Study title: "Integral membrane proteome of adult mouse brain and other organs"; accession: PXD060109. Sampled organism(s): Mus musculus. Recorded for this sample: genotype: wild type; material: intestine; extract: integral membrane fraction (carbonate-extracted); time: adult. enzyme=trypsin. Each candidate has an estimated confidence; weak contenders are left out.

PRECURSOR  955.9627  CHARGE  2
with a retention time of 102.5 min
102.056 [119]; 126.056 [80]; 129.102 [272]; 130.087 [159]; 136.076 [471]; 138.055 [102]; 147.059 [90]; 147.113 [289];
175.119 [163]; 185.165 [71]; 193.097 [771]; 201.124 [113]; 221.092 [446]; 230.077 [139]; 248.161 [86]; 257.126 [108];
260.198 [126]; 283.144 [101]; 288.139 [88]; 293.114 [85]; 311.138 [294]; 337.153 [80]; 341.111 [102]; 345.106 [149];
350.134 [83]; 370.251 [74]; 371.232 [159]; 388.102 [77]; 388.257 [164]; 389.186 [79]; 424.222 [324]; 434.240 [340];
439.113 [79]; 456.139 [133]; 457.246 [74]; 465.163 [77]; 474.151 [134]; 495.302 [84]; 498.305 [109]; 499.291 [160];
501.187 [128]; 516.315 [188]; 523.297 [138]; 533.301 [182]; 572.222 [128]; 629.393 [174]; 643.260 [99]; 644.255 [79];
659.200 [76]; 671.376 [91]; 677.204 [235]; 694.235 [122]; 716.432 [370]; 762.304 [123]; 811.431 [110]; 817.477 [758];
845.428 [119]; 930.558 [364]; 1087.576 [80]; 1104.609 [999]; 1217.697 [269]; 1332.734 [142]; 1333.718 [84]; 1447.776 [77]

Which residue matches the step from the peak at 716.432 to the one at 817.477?
Peak-to-peak difference 101.045; matches threonine (T), residue mass 101.048.

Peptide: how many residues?
It contains 16 residues.

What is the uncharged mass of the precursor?
1909.911 Da, obtained as 2 × (m/z − 1.00728).

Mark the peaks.
y1 (147.113), y2 (260.198), y3 (388.257), y4 (516.315), y5 (629.393), y6 (716.432), y7 (817.477), y8 (930.558), y9 (1104.609), y10 (1217.697), y11 (1332.734), b2 (221.092), b3 (350.134), b4 (465.163), b6 (694.235), y1-H2O (129.102), y1-NH3 (130.087), y3-NH3 (371.232), y4-H2O (498.305), y4-NH3 (499.291), y9-NH3 (1087.576), b6-NH3 (677.204), a2 (193.097), int(SL) (201.124), int(DN) (230.077), int(QQ) (257.126), int(IC[Propionamide]) (288.139), int(YE) (293.114), int(DND) (345.106), int(C[Propionamide]IT) (389.186), int(EDND) (474.151), immonium E (102.056), immonium Y (136.076)

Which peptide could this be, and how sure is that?
GYEDNDIC[Propionamide]ITSLQQIK, good

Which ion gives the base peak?
Assignment for m/z 1104.609: y9, i.e. the last 9 residues (CITSLQQIK), charge 1+.

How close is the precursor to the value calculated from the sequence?
m/z calculated: 955.9618. Resulting error: +0.9 ppm.